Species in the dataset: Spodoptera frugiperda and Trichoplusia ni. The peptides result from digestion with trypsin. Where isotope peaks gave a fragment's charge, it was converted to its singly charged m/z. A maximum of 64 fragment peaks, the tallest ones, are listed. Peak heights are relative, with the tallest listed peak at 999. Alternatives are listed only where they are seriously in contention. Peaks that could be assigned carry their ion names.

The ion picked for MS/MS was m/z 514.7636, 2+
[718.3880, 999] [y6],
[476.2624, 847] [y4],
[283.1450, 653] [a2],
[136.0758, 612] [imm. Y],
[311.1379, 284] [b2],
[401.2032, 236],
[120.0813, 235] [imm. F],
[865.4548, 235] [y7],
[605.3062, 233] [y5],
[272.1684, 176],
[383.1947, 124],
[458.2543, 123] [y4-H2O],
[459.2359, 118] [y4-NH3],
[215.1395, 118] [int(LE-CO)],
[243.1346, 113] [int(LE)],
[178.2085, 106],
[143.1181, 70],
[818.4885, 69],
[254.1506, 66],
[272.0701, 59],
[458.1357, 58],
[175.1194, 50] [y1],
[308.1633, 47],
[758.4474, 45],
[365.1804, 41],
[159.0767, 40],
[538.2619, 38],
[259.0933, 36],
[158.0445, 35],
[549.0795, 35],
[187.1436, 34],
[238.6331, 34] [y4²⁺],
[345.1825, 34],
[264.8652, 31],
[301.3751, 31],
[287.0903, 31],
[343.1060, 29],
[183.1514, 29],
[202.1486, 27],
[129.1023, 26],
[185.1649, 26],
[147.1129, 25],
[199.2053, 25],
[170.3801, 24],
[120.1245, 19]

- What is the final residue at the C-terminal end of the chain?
  R, arginine.

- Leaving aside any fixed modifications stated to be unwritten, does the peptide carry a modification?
  Negative.

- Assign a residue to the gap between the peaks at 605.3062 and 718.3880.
  The gap comes to 113.0818. The residue that fits is leucine or isoleucine (L/I), residue mass 113.0841.

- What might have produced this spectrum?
  YFLEPGFR (0.99)